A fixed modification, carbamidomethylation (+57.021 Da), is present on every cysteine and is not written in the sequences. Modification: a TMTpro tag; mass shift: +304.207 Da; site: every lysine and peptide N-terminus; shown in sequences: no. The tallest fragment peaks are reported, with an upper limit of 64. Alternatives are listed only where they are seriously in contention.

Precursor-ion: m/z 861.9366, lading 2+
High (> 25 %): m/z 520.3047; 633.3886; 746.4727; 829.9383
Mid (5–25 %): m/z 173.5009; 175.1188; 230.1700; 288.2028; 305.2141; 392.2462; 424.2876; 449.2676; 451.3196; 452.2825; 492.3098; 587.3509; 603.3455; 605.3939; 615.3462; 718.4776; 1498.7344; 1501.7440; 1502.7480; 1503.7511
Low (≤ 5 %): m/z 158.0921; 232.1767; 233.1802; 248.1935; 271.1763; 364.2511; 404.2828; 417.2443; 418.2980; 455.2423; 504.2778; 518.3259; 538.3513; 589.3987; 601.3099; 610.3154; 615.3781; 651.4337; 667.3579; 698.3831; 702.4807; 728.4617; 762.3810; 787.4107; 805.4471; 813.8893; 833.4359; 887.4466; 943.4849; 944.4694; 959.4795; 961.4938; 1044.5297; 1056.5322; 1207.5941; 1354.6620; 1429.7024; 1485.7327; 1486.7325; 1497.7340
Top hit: FYM[+15.9949]QTEVSELR
Conf.: 0.90
Elemental formula: C70[13C]7H120N16[15N]2O24S; Backbone bonds with an ion: 9 of 10; Protein match: Apoptosis-inducing factor 3 (Aifm3, D3ZF03); Position in protein: 390-400; Order not shown by the fragments: T5-E6
Peak labels:
- y1-NH3, 158.0921
- y1, 175.1188
- y2-NH3, 271.1763
- y2, 288.2028
- intact tag, 305.2141
- y3, 417.2443
- a1, 424.2876
- b1, 452.2825
- y4, 504.2778
- a2, 587.3509
- y5, 603.3455
- b2, 615.3462
- b3-CH4SO, 698.3831
- b3, 762.3810
- prec-CH4SO++, 829.9383
- y7, 833.4359
- y8-H2O, 943.4849
- y8-NH3, 944.4694
- y8, 961.4938
- y9-CH4SO, 1044.5297
- b6-CH4SO, 1056.5322
- y10-CH4SO, 1207.5941

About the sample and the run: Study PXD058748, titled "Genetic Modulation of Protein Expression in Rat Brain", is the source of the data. The sample was sourced from Rattus norvegicus. Conditions of this sample: material: whole brain. Proteins were subjected to digestion with trypsin. The spectra come from Orbitrap Fusion, and fragmentation was by HCD.